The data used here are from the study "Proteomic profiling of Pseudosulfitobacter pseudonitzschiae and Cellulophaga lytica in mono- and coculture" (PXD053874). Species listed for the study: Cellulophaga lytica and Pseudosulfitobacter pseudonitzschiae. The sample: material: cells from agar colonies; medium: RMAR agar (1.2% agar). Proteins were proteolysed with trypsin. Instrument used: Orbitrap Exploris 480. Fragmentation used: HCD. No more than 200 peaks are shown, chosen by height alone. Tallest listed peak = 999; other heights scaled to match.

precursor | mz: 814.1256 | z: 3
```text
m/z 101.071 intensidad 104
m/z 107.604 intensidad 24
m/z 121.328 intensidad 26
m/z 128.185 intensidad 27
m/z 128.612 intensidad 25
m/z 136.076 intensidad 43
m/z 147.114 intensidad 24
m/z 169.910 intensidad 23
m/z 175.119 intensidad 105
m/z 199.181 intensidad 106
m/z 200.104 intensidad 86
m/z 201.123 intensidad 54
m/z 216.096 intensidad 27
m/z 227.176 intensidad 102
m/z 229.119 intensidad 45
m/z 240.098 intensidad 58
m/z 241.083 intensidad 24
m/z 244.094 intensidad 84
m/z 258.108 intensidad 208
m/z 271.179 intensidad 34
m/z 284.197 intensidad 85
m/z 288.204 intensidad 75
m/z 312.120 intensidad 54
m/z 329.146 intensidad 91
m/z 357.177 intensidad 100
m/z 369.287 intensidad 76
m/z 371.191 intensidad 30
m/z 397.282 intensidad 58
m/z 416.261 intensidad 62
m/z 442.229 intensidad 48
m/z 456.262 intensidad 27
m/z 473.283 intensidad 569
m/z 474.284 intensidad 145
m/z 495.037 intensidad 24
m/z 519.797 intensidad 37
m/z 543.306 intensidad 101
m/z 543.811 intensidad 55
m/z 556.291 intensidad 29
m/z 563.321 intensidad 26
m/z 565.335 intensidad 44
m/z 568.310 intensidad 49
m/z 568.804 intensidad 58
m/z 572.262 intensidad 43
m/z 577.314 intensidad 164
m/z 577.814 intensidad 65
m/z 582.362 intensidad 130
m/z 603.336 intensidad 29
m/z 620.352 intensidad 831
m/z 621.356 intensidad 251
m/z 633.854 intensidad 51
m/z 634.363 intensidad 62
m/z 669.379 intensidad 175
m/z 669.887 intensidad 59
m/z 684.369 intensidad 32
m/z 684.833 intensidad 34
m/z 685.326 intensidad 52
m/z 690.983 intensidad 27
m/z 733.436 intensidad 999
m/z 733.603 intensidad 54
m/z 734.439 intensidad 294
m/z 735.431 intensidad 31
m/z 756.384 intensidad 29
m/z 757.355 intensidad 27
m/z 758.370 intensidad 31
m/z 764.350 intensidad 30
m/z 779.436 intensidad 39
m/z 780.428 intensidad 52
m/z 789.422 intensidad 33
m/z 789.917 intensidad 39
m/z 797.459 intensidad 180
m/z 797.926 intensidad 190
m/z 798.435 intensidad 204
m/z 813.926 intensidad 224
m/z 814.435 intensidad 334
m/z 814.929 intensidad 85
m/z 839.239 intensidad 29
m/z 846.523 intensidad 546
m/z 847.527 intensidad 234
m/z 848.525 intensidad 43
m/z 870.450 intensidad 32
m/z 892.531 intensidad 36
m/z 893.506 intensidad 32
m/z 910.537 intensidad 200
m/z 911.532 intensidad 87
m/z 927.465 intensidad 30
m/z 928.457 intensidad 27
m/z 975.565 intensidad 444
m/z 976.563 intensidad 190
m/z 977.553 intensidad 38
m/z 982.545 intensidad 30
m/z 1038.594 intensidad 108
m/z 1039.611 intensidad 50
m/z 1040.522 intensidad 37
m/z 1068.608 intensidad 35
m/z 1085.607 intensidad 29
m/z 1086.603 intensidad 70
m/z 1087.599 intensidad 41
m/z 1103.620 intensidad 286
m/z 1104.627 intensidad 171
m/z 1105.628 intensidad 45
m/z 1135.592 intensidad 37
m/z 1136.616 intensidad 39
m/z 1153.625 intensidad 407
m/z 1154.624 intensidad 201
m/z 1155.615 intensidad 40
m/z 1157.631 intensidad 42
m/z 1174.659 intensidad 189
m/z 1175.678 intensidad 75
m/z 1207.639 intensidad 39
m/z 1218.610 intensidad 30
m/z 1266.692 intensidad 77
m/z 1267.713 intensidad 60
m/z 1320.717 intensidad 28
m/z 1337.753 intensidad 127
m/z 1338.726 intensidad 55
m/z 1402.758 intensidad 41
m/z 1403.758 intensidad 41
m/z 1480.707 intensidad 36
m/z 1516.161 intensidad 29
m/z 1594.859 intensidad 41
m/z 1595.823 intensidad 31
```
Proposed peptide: LLGLGQSQIQDLAQEIIFGQLR
Certainty: very strong, 99%
Mods: none | Chemical formula: C109H182N30O33 | Bonds covered: 18 of 21 | Source protein: Band 7 protein (Celly_1033, F0REQ7) | Position in protein: 122-143 | Measured neutral mass: 2439.355 Da | Stretches of unproven order: G5-Q6, S7-Q8
Explained peaks: [(175.119, "y1 +R"), (288.204, "y2 +L"), (416.261, "y3 +Q"), (473.283, "y4 +G"), (620.352, "y5 +F"), (733.436, "y6 +I"), (846.523, "y7 +I"), (975.565, "y8 +E"), (1103.620, "y9 +Q"), (1174.659, "y10 +A"), (1402.758, "y12 +DL"), (227.176, "b2 +LL"), (284.197, "b3 +G"), (397.282, "b4 +L"), (582.362, "b6 +GQ"), (797.459, "b8 +SQ"), (910.537, "b9 +I"), (1038.594, "b10 +Q"), (1153.625, "b11 +D"), (1266.692, "b12 +L"), (1337.753, "b13 +A"), (1594.859, "b15 +QE"), (271.179, "y2-NH3"), (456.262, "y4-NH3"), (1085.607, "y9-H2O"), (1086.603, "y9-NH3"), (543.306, "y9-H2O^2"), (1157.631, "y10-NH3"), (565.335, "b6-NH3"), (779.436, "b8-H2O"), (780.428, "b8-NH3"), (892.531, "b9-H2O"), (893.506, "b9-NH3"), (1320.717, "b13-NH3"), (199.181, "a2"), (369.287, "a4"), (200.104, "internal AQ"), (201.123, "internal DL-CO"), (216.096, "internal QS"), (229.119, "internal DL"), (240.098, "internal QE-H2O"), (244.094, "internal QD"), (258.108, "internal QE"), (329.146, "internal AQE"), (357.177, "internal IQD"), (371.191, "internal QEI"), (442.229, "internal LAQE"), (101.071, "immonium Q"), (474.284, "y4 13C"), (543.811, "y9-H2O^2 13C"), (621.356, "y5 13C"), (734.439, "y6 13C"), (847.527, "y7 13C"), (848.525, "y7 13C2"), (911.532, "b9 13C"), (976.563, "y8 13C"), (1087.599, "y9-NH3 13C"), (1104.627, "y9 13C"), (1105.628, "y9 13C2"), (1154.624, "b11 13C"), (1403.758, "y12 13C")]